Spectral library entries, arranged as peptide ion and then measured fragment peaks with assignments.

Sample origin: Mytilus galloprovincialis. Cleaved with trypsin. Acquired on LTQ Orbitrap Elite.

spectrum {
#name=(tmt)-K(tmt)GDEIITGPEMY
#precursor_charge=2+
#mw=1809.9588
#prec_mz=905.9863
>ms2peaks
104.053   5% = Imm-M
136.076   4% = Imm-Y
155.081   13%
167.081   2%
176.160   3%
182.081   7% = y1+
188.160   3%
199.107   14%
227.102   24%
230.170   26% = tag ion
253.241   6%
253.254   9%
256.129   11% = internal-TGP
257.255   14%
257.267   34%
259.262   100%
261.090   2%
261.268   11%
265.118   2%
284.124   24% = internal-GPE
313.121   7% = y2+
339.165   4%
357.177   4%
358.143   5% = internal-PEM
379.741   2%
385.171   4% = internal-TGPE
430.765   12%
444.258   3%
500.804   2%
539.214   3% = y4+
543.850   4%
557.345   2%
557.847   12% = b6++
559.431   3% = a1+
586.368   3%
587.427   9% = b1+
601.350   7%
661.469   2%
676.383   2%
702.397   3%
730.394   9%
735.929   2%
759.476   47% = b3+
815.481   6%
843.473   7%
860.523   16% = a4+
887.511   3%
888.518   53% = b4+
956.559   4%
972.601   2%
973.606   50% = a5+
1000.601   4%
1001.601   60% = b5+
1039.592   2%
1086.694   7% = a6+
1114.690   9% = b6+
1115.679   6%
1171.721   2%
1187.726   3%
1197.714   9% = b7-H2O+
1215.732   15% = b7+
1254.723   4%
1272.757   16% = b8+
1335.289   2%
}
Match confidence: 99%

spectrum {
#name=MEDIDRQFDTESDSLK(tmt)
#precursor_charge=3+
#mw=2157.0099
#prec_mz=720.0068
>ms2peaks
101.070   5% = Imm-Q
102.054   16% = Imm-E
104.052   40% = Imm-M
112.086   6% = Imm-R-NH3
120.080   13% = Imm-F
157.060   6%
175.118   30%
185.091   6%
188.073   27%
189.087   7%
199.071   10%
201.123   9%
203.065   12%
203.102   7%
230.169   66% = tag ion
233.094   38% = a2+
253.240   40%
253.253   72%
255.107   7%
255.247   53%
257.253   52%
257.266   85%
259.260   92%
261.089   18% = b2+
261.267   56%
272.134   7%
288.202   11%
319.116   9%
376.115   25% = b3+
376.274   100% = y1+
445.729   10%
489.357   33% = y2+
500.245   11% = internal-DIDR
547.260   11% = internal-DRQF
576.389   48% = y3+
650.331   10%
662.283   15%
691.415   20% = y4+
760.324   10% = b6+
775.369   20%
778.446   33% = y5+
890.393   22%
1019.432   19%
1092.488   9%
1102.466   10%
1150.475   32% = b9+
1280.622   18%
1283.626   17%
1643.272   10%
}
Match confidence: 99%

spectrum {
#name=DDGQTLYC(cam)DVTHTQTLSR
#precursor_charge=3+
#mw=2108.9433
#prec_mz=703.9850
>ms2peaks
101.070   16% = Imm-Q
110.071   40% = Imm-H
133.042   14% = Imm-C(cam)
136.075   100% = Imm-Y
169.060   11%
172.071   11%
175.118   22% = y1+
181.096   25%
185.054   74%
185.091   13%
187.107   10%
187.143   57%
201.123   11%
203.065   46% = a2+
212.102   10%
213.087   9%
215.138   21%
230.112   12%
230.169   58%
231.060   81% = b2+
239.113   29%
245.123   15% = y2-NH3+
248.069   9%
249.158   17%
253.240   29%
253.253   77%
255.247   30%
255.260   47%
257.254   32%
259.260   36%
259.273   24%
261.267   29%
269.086   17%
269.123   14%
270.071   9% = b3-H2O+
276.063   57%
287.096   15%
288.081   17% = b3+
305.107   20%
307.073   10%
324.099   17%
347.137   10%
348.117   19%
371.164   26%
375.132   11% = internal-C(cam)DV
376.273   21%
439.126   31% = internal-YC(cam)D
476.280   20% = y4+
490.316   13%
598.182   14%
604.338   35% = y5+
637.385   18%
675.382   11%
708.417   18%
824.429   12% = y7-H2O+
825.421   9% = y7-NH3+
842.444   84% = y7+
925.479   10% = y8-H2O+
943.490   94% = y8+
1042.557   38% = y9+
1087.477   16%
1157.589   34% = y10+
1317.616   30% = y11+
1480.663   14%
}
Match confidence: 99%